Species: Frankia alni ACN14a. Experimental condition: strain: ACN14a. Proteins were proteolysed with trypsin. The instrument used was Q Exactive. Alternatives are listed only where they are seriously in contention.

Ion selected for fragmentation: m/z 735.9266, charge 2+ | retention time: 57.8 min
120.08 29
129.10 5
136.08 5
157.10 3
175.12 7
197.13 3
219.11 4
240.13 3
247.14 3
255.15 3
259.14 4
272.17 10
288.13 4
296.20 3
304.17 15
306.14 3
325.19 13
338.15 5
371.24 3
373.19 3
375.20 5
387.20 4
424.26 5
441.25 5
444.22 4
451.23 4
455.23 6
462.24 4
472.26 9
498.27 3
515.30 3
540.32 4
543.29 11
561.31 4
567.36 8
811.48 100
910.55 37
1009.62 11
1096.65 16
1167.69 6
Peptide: GVFASVVPFPVVPR
Probability correct: 99%
Mods: none
Elemental formula: C72H111N17O16
Theoretical neutral mass: 1469.8395 Da
Precursor mass error: -0.6 ppm
Bond coverage: 10 of 13
Source protein: 8-amino-7-oxononanoate synthase (FRAAL5974, Q0RD74)
Position in protein: 618-631
Annotated peaks: 175.12 y1+ +R; 272.17 y2+ +P; 371.24 y3+ +V; 567.36 y5+ +PV; 811.48 y7+ +PF; 910.55 y8+ +V; 1009.62 y9+ +V; 1096.65 y10+ +S; 1167.69 y11+ +A; 157.10 b2+ +GV; 304.17 b3+ +F; 375.20 b4+ +A; 462.24 b5+ +S; 561.31 b6+ +V; 255.15 y2-NH3+; 540.32 y10-NH3++; 444.22 b5-H2O+; 543.29 b6-H2O+; 129.10 a2+; 197.13 internal VP; 219.11 internal FA; 247.14 internal VF; 288.13 internal FAS-H2O; 296.20 internal VVP; 306.14 internal FAS; 441.25 internal VPFP; 120.08 imm. F